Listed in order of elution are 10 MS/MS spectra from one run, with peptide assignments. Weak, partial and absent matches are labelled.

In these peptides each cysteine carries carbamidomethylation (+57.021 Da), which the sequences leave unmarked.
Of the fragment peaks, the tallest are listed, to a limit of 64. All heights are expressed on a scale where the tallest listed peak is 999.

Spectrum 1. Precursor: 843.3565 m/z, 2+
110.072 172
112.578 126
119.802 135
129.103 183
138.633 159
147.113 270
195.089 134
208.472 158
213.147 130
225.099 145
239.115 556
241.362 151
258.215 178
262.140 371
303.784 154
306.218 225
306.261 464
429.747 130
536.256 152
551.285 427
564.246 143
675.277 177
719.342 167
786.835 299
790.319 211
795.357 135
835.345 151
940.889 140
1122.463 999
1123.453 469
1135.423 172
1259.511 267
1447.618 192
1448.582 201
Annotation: 147.113 [y1], 551.285 [y5], 795.357 [y7], 1122.463 [y10], 1259.511 [y11], 1447.618 [y13], 239.115 [b2], 564.246 [b5], 1135.423 [b10], 129.103 [y1-H2O], 536.256 [a5], 225.099 [int. HS], 110.072 [immonium H]
Likeliest peptide: THSTHPDDEDSGPYK [90%]
Chemical formula: C70H100N20O29
Calculated mass: 1684.6965 Da
Order not shown by the fragments: T1-H2, S3-T4, P6-D8, E9-D10, S11-Y14

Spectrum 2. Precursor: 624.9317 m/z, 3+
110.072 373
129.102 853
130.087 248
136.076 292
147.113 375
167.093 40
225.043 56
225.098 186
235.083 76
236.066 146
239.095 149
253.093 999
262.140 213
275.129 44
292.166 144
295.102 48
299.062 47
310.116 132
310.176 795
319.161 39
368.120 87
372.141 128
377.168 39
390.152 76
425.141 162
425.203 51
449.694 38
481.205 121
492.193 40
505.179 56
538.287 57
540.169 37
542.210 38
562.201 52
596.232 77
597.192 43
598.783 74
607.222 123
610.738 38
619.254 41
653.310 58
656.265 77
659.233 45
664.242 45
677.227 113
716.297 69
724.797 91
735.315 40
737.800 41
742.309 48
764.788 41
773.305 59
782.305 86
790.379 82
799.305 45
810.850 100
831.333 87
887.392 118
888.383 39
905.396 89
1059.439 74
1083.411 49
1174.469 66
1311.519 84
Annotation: 147.113 [y1], 905.396 [y8], 1311.519 [b12], 129.102 [y1-H2O], 130.087 [y1-NH3], 887.392 [y8-H2O], 619.254 [precursor-NH3+++]
Likeliest peptide: LCSGFSGVCVDEDGNEK [60%]; something unlisted [40%]

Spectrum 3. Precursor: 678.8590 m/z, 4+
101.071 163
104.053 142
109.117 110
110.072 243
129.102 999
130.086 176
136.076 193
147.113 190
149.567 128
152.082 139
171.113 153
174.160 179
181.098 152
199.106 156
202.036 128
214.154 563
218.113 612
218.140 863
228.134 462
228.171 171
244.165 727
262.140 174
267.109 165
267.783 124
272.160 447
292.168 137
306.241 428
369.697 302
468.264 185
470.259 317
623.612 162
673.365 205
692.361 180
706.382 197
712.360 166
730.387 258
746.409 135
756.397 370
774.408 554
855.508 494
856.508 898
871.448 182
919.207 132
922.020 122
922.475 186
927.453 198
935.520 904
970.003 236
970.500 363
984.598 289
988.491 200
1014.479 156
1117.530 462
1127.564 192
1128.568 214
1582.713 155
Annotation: 147.113 [y1], 244.165 [y2], 470.259 [y4], 935.520 [y9], 468.264 [y9++], 706.382 [y13++], 970.003 [y18++], 673.365 [b6], 774.408 [b7], 871.448 [b8], 756.397 [b14++], 129.102 [y1-H2O], 130.086 [y1-NH3], 746.409 [a7], 272.160 [int. SLA], 110.072 [immonium H], 970.500 [y18++ isotope]
Likeliest peptide: RKADTTTPTTIDPIHEPPSLAPEPK [90%]
Chemical formula: C119H194N32O40
Calculated mass: 2711.4130 Da
Order not shown by the fragments: R1-T6, T9-D12, P13-I14, H15-E16, P17-A21, P22-E23

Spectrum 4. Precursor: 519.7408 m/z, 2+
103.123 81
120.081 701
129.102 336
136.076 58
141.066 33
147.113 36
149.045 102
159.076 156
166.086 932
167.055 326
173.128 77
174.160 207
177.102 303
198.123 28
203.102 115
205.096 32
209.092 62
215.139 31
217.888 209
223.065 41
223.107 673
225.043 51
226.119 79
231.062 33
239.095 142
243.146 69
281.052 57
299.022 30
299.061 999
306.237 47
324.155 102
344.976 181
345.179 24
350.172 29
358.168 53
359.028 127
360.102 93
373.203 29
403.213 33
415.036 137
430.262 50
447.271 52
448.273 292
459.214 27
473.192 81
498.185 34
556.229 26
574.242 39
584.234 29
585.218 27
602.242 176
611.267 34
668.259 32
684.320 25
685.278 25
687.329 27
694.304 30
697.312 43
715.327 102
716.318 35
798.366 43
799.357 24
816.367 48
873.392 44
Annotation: none made
Likeliest peptide: unassigned

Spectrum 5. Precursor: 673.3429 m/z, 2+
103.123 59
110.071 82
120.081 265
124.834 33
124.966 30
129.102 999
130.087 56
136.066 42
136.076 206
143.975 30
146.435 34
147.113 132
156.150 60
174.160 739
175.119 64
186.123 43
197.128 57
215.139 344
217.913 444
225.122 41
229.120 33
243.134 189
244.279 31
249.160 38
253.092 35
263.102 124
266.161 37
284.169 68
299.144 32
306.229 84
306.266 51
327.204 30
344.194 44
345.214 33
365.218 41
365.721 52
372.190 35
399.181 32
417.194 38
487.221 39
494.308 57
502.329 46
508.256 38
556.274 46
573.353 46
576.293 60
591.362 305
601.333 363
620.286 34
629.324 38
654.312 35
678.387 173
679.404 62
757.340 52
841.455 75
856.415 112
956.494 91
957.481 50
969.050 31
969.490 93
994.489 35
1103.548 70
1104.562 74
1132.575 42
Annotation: 147.113 [y1], 284.169 [y2], 494.308 [y4], 591.362 [y5], 678.387 [y6], 841.455 [y7], 956.494 [y8], 1103.548 [y9], 243.134 [b2], 129.102 [y1-H2O], 130.087 [y1-NH3], 266.161 [y2-H2O], 225.122 [b2-H2O], 372.190 [b3-H2O], 487.221 [b4-H2O], 215.139 [a2], 110.071 [immonium H], 120.081 [immonium F], 136.076 [immonium Y]
Likeliest peptide: ELFDYSPPLHK [99%]
Chemical formula: C64H92N14O18
Calculated mass: 1344.6714 Da
Order not shown by the fragments: E1-L2, P8-L9

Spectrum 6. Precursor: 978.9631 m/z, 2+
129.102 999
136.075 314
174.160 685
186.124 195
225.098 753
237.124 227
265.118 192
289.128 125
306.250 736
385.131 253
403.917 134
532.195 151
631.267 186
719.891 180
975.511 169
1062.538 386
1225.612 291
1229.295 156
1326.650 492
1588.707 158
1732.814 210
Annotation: 975.511 [y9], 1062.538 [y10], 1225.612 [y11], 1326.650 [y12], 1732.814 [y15], 225.098 [b2], 385.131 [b3], 532.195 [b4], 631.267 [b5], 237.124 [int. TY-CO], 265.118 [int. TY], 136.075 [immonium Y]
Likeliest peptide: SHCFVTYSTVEEAVATR [90%]
Chemical formula: C84H129N23O29S
Calculated mass: 1955.9047 Da
Order not shown by the fragments: S1-H2, T9-R17

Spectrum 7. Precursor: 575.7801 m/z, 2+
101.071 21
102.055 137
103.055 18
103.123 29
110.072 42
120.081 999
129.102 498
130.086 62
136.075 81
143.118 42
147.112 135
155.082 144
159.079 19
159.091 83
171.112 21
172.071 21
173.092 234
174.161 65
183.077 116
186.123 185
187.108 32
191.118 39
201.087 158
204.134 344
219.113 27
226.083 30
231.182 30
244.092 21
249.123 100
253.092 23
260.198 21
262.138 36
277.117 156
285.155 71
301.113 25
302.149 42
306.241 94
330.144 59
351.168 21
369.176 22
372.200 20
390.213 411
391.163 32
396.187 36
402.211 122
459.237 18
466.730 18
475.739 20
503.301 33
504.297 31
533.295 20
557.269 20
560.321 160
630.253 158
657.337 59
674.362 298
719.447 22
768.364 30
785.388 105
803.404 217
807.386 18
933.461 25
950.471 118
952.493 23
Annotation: 147.112 [y1], 204.134 [y2], 390.213 [y3], 503.301 [y4], 560.321 [y5], 674.362 [y6], 803.404 [y7], 950.471 [y8], 475.739 [y8++], 201.087 [b2], 129.102 [y1-H2O], 130.086 [y1-NH3], 186.123 [y2-H2O], 187.108 [y2-NH3], 372.200 [y3-H2O], 657.337 [y6-NH3], 785.388 [y7-H2O], 466.730 [y8-H2O++], 183.077 [b2-H2O], 330.144 [b3-H2O], 630.253 [b6-H2O], 102.055 [a1], 173.092 [a2], 143.118 [int. GL-CO], 171.112 [int. GL], 172.071 [int. NG], 191.118 [int. AF-CO], 219.113 [int. AF], 226.083 [int. EN-H2O], 244.092 [int. EN], 249.123 [int. FE-CO], 277.117 [int. FE], 285.155 [int. NGL], 301.113 [int. ENG], 391.163 [int. FEN], 120.081 [immonium F], 159.091 [immonium W]
Likeliest peptide: EAFENGLWGK [99%]
Chemical formula: C53H75N13O16
Calculated mass: 1149.5455 Da
Order not shown by the fragments: E1-A2

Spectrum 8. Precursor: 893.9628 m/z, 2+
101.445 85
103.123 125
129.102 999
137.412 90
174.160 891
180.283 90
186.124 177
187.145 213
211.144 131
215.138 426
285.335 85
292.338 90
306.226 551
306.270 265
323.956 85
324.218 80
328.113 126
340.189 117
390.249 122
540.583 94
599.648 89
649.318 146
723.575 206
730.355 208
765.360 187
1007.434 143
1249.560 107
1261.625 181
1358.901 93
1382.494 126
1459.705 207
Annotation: 390.249 [y3], 649.318 [y6], 1007.434 [y9], 1249.560 [y11], 1459.705 [y13], 730.355 [y13++], 215.138 [b2], 129.102 [y1-H2O], 187.145 [a2]
Likeliest peptide: TLLPLELQDDGSDSRK [90%]
Chemical formula: C75H127N21O29
Calculated mass: 1785.9109 Da
Order not shown by the fragments: T1-L2, P4-L5, E6-L7, Q8-D10, G11-D13, S14-K16

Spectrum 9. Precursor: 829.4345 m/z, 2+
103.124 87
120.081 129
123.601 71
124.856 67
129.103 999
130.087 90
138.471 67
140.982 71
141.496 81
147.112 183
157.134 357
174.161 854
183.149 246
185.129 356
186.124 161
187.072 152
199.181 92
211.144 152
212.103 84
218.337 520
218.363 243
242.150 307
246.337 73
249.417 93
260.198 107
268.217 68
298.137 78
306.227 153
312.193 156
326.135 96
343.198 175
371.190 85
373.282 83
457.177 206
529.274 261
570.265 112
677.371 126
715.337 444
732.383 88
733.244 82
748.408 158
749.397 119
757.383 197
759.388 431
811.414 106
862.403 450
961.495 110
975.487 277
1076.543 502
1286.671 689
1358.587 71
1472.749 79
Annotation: none made
Likeliest peptide: not identified

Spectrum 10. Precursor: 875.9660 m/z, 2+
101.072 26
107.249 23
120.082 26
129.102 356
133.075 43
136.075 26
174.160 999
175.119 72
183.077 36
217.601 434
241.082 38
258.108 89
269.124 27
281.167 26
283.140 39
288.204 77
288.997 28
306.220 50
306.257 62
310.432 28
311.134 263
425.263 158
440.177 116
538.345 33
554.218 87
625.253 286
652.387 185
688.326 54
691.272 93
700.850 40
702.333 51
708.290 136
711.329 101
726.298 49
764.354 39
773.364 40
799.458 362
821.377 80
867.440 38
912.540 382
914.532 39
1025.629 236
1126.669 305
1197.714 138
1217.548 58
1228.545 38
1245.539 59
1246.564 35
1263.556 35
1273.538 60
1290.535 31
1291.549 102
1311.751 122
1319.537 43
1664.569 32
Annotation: 175.119 [y1], 288.204 [y2], 425.263 [y3], 538.345 [y4], 652.387 [y5], 799.458 [y6], 912.540 [y7], 1025.629 [y8], 1126.669 [y9], 1197.714 [y10], 1311.751 [y11], 183.077 [b2], 311.134 [b3], 440.177 [b4], 554.218 [b5], 625.253 [b6], 726.298 [b7], 708.290 [b7-H2O], 821.377 [b8-H2O], 283.140 [a3], 867.440 [precursor-NH3++], 258.108 [int. QE], 101.072 [immonium Q], 120.082 [immonium F]
Likeliest peptide: [Gln->pyro-Glu]-QAQENATLLFNIHLR [99%]
Chemical formula: C78H123N23O23
Calculated mass: 1749.9162 Da
Order not shown by the fragments: Q1-A2

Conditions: The sample was prepared from Mus musculus. Sample conditions: material: liver nuclei (MNase-digested chromatin extract); genotype: FLAG-HA-H3.3A heterozygous; treatment: native anti-HA pull-down (bait FLAG-HA-H3.3A nucleosomes); time: CT20; setting: constant darkness after 12 h light-dark entrainment. Enzyme: trypsin. Instrument for these spectra: Q Exactive HF.